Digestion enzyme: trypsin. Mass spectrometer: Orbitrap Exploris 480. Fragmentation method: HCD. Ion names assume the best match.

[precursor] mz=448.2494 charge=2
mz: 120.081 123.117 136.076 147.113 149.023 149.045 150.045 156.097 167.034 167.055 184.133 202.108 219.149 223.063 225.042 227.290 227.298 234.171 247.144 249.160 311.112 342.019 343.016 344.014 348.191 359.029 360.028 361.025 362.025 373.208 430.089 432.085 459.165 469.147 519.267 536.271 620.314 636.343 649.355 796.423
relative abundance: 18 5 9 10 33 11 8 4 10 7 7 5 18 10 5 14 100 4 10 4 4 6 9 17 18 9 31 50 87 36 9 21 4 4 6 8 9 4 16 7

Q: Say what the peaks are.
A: {"y1": 147.113, "y3": 373.208, "y4": 536.271, "y5": 649.355, "y6": 796.423, "b2": 247.144, "a2": 219.149, "immonium F": 120.081, "immonium Y": 136.076}

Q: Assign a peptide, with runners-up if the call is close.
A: VFLYPEK - 98%

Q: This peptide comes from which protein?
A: Apolipoprotein B-100 (APOB, P04114), residues 141 to 147.

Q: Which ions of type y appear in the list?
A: y1, y3, y4, y5 and y6.